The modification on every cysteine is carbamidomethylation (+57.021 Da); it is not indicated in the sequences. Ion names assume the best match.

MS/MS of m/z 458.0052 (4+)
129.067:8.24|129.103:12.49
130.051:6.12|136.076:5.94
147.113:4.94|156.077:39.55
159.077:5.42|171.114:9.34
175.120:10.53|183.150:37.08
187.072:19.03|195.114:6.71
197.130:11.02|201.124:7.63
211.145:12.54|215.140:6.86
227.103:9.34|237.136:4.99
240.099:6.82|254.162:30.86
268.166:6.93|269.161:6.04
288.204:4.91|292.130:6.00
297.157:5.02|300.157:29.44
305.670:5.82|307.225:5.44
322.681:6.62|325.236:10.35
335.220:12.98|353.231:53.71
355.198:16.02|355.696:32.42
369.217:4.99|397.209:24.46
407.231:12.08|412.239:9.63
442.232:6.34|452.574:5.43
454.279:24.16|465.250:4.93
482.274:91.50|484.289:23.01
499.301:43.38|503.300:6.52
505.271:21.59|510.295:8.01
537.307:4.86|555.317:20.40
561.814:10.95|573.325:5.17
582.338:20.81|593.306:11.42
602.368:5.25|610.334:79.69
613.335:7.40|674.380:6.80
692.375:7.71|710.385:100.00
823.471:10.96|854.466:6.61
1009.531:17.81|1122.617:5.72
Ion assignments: 156.077 = y1 +H, 269.161 = y2 +L, 484.289 = y4 +KS, 613.335 = y5 +E, 710.385 = y6 +P, 355.696 = y6 2+, 823.471 = y7 +I, 412.239 = y7 2+, 1009.531 = y9 +GE, 505.271 = y9 2+, 1122.617 = y10 +L, 561.814 = y10 2+, 407.231 = y11 3+ +P, 254.162 = b2 +RP, 353.231 = b3 +V, 482.274 = b4 +E, 610.334 = b5 +Q, 305.670 = b5 2+, 692.375 = y6-H2O, 237.136 = b2-NH3, 335.220 = b3-H2O, 465.250 = b4-NH3, 593.306 = b5-NH3, 297.157 = b5-NH3 2+, 325.236 = a3, 454.279 = a4, 582.338 = a5, 159.077 = internal GE-CO, 171.114 = internal LG, 183.150 = internal PL-CO, 187.072 = internal GE, 197.130 = internal PV, 201.124 = internal SL, 211.145 = internal PL, 227.103 = internal PE, 268.166 = internal PLG, 300.157 = internal LGE, 355.198 = internal PEK, 397.209 = internal PLGE, 442.232 = internal PEKS, 510.295 = internal PLGEI, 555.317 = internal PEKSL
Proposed peptide: RPVEQPLGEIPEKSLH
Assignment confidence: 99%
Theoretical neutral mass: 1827.9843 Da
Precursor mass error: +4.0 ppm
Bonds covered: 12 of 15
Taxon: Homo sapiens
Observed mass: 1827.992 Da
Order taken from the database: R1-P2, G8-E9, K13-S14

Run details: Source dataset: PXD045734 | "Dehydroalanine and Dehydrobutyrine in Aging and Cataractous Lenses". Derived from Homo sapiens. Recorded for this sample: material: lens fiber cells; extract: urea-insoluble fraction; lens region: inner nucleus. Digestion was done with trypsin. Acquisition details: instrument Q Exactive, fragmentation HCD.